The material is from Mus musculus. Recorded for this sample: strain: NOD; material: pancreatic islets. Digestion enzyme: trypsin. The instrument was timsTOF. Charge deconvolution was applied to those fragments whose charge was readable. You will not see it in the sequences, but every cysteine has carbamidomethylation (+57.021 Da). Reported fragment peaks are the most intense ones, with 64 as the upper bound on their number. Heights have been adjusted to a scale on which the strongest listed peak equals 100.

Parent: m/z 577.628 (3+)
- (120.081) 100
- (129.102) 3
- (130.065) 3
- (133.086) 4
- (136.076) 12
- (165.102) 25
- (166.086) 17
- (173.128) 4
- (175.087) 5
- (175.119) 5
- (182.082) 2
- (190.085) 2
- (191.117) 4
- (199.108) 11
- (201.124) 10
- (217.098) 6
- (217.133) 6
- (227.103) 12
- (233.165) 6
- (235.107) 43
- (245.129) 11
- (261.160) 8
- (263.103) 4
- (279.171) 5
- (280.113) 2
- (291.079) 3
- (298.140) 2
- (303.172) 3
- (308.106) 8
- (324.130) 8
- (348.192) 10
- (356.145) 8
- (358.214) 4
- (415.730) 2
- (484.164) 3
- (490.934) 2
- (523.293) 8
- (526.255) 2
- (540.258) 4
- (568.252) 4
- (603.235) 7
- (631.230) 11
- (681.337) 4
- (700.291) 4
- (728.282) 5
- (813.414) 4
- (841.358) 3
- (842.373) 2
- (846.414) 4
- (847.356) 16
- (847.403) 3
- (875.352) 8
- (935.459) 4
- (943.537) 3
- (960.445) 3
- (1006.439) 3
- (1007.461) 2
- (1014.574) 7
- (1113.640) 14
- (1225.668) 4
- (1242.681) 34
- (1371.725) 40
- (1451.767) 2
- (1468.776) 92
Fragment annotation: 120.081 = Imm-F, 175.119 = y(1), 199.108 = PE-CO internal, 217.133 = FP-CO internal, 227.103 = PE internal, 235.107 = a(2), 245.129 = FP internal, 263.103 = b(2), 356.145 = PEE internal, 415.730 = y(7) 2+, 526.255 = PEEVA internal, 943.537 = y(8), 1014.574 = y(9), 1113.640 = y(10), 1242.681 = y(11), 1371.725 = y(12), 1468.776 = y(13)
ID: DFPEEVAIAEELGRR [very high, 99%]
Modified residues: none | Theoretical neutral mass: 1729.8635 Da | Bond coverage: 8 of 14 | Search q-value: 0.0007 | Source protein: Pro-glucagon (Gcg, P55095) | Species: Mus musculus | Observed mass: 1729.862 Da